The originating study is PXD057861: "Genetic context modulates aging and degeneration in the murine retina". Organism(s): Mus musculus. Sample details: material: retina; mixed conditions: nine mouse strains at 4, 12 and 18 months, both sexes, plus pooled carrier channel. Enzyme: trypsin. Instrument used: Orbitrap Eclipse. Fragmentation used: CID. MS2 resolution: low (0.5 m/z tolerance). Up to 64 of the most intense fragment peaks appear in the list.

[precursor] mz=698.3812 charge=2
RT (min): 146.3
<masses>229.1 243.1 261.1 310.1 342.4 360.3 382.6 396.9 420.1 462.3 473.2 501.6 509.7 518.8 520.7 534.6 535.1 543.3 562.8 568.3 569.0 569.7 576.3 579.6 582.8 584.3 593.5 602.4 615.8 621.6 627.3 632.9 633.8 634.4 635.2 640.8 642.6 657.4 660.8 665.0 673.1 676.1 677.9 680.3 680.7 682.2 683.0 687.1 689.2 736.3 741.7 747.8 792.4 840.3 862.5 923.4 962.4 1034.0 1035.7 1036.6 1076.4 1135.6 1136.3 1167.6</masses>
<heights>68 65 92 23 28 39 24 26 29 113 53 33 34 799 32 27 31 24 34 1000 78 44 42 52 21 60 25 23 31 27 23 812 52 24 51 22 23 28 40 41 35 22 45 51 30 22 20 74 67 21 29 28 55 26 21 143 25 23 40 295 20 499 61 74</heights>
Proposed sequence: [TMTpro]-EVMQMLVEL (prob. 99%)
Modifications: a TMTpro tag on the N-terminus
Calculated monoisotopic mass: 1394.7474 Da
Precursor error: +0.3 ppm
Matched intensity: 22%
Bonds covered: 5 of 8
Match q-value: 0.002
Measured neutral mass: 1394.748 Da
Specificity: one end was not made by the enzyme
Order not fixed by the main ion series: V2-Q4, E8-L9
Marked peaks: 261.1: y2, 360.3: y3, 473.2: y4, 962.4: y8, 792.4: b4, 923.4: b5, 1036.6: b6, 1135.6: b7, 243.1: y2-H2O